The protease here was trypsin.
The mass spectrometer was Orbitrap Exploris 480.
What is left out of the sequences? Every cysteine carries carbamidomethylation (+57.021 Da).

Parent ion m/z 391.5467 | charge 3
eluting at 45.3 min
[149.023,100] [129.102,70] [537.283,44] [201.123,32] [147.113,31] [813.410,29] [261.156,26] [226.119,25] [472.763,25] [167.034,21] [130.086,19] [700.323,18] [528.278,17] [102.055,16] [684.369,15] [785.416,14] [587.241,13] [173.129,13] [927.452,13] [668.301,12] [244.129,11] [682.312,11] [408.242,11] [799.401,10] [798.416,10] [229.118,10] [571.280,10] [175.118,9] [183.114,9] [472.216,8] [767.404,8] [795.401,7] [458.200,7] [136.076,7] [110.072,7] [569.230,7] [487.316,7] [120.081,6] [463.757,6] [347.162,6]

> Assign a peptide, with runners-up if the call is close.
- VEEGRDIINK (confidence 99%)

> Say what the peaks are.
- 102.055: immonium E
- 129.102: y1-H2O
- 130.086: y1-NH3
- 147.113: y1
- 201.123: a2
- 229.118: b2
- 244.129: y2-NH3
- 261.156: y2
- 408.242: y7(2+)
- 458.200: int. EGRD
- 463.757: y8-H2O(2+)
- 472.216: int. EEGR
- 472.763: y8(2+)
- 487.316: y4
- 528.278: y9-H2O(2+)
- 537.283: y9(2+)
- 571.280: b5
- 668.301: b6-H2O
- 799.401: b7

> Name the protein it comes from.
Succinate--CoA ligase [ADP-forming] subunit beta, mitochondrial (LSC2, P53312), residues 394 to 403.

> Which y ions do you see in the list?
y1, y2, y4, y7, y8 and y9.

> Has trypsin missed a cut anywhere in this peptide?
The number of missed sites is 1: after R5.

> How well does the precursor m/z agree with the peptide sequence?
We calculate m/z 391.5472, so the error is -1.2 ppm.